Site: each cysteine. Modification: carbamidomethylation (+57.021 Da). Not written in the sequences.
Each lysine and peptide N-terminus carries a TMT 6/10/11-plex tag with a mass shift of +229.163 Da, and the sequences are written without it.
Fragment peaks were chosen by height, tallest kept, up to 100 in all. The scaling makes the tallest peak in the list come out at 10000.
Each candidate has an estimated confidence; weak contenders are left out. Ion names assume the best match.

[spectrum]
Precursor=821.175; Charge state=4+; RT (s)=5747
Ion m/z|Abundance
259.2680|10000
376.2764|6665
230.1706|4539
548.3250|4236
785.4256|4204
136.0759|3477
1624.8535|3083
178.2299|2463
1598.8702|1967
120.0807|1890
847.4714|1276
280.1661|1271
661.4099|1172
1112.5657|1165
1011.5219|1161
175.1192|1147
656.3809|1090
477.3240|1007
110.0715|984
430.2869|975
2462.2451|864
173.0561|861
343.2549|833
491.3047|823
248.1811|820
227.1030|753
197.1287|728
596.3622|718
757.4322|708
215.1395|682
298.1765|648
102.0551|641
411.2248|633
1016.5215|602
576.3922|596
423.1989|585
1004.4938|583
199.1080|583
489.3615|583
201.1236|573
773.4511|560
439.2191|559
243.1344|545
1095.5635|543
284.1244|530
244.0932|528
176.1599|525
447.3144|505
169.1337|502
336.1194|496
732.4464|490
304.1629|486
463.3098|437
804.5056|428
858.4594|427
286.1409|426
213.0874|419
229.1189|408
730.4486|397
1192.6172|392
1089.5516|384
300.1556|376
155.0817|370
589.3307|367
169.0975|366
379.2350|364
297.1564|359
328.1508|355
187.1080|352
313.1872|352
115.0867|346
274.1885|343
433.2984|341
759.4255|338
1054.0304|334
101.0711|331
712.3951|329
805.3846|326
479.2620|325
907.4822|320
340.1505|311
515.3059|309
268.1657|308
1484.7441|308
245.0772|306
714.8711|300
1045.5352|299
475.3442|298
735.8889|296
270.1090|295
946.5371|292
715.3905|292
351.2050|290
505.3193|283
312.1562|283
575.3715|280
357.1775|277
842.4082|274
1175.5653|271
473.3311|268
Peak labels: 376.2764 = y_1 +K, 491.3047 = y_2 +D, 548.3250 = y_3 +G, 661.4099 = y_4 +L, 732.4464 = y_5 +A, 847.4714 = y_6 +D, 946.5371 = y_7 +V, 343.2549 = b_1 +L, 430.2869 = b_2 +S, 656.3809 = b_4 +PE, 785.4256 = b_5 +E, 1011.5219 = b_7 +PE, 1112.5657 = b_8 +T, 757.4322 = a_5, 268.1657 = int. PGL, 286.1409 = int. VDA, 300.1556 = int. DAL, 328.1508 = int. PET, 357.1775 = int. DALG, 102.0551 = immonium E, 136.0759 = immonium Y, 230.1706 = cleaved tag
ID: LSPEEPETPGLTM(+15.99)TETYTLVDALGDK - 98%
Share of listed intensity explained: 39%; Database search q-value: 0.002; From protein: Probable NADH-dependent flavin oxidoreductase YqiG (yqiG, P54524); Position in protein: 227-252; Protein's organism: Bacillus subtilis; Precursor neutral mass: 3280.671 Da

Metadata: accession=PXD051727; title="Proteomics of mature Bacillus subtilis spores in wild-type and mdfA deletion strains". Source organism: Bacillus subtilis PY79. Recorded for this sample: strain: PY79; material: mature spores; extract: high pH reversed-phase peptide fraction; fraction: 2. The enzyme used for digestion was trypsin. Instrument: Orbitrap Fusion.